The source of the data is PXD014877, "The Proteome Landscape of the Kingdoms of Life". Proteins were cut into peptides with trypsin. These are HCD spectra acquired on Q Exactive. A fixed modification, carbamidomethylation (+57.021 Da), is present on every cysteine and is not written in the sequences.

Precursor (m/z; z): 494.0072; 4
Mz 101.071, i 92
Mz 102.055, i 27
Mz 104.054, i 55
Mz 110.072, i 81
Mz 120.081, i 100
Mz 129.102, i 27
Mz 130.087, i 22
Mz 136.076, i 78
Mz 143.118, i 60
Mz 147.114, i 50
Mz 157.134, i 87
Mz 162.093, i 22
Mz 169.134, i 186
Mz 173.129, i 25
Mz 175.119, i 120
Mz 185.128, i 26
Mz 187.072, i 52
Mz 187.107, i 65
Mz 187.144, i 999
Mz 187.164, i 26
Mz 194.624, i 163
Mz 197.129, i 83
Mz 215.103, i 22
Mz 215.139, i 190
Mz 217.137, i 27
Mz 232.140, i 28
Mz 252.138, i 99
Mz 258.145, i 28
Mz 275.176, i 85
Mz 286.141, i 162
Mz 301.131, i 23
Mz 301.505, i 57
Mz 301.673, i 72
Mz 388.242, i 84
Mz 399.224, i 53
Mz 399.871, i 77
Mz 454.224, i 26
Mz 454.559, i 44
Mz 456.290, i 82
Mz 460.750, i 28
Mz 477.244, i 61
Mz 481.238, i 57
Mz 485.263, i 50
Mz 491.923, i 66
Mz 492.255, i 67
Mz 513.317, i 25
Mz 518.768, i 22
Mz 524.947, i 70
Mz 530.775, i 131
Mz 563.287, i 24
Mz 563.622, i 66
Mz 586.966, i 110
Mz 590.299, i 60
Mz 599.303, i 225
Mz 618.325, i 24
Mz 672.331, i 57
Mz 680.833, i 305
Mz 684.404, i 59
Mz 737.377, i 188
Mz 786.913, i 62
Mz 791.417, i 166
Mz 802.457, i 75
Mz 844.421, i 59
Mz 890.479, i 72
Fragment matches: 175.12 -> y1, 388.24 -> y3, 194.62 -> y3 2+, 130.09 -> y3 3+, 252.14 -> y4 2+, 301.67 -> y5 2+, 481.24 -> y8 2+, 530.78 -> y9 2+, 599.30 -> y10 2+, 399.87 -> y10 3+, 680.83 -> y11 2+, 454.22 -> y11 3+, 737.38 -> y12 2+, 491.92 -> y12 3+, 786.91 -> y13 2+, 524.95 -> y13 3+, 844.42 -> y14 2+, 563.29 -> y14 3+, 586.97 -> y15 3+, 215.14 -> b2, 485.26 -> y4-H2O, 590.30 -> y10-H2O 2+, 672.33 -> y11-NH3 2+, 197.13 -> b2-H2O, 187.14 -> a2, 157.13 -> int. LA-CO, 185.13 -> int. LA, 187.07 -> int. AD, 187.11 -> int. DV-CO, 215.10 -> int. DV, 286.14 -> int. ADV, 301.13 -> int. YH, 399.22 -> int. LADV, 102.06 -> imm. E, 110.07 -> imm. H, 136.08 -> imm. Y, 492.26 -> y12 3+ isotope
First choice: TLADVLYHVETEVDGRR [very strong]
Modifications: none
Formula: C85H137N25O29
Calculated monoisotopic mass: 1972.0014 Da
Error: -0.9 ppm
Matched intensity: 72%
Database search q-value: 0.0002
Precursor neutral mass: 1972.000 Da
Termini: one end was not made by the enzyme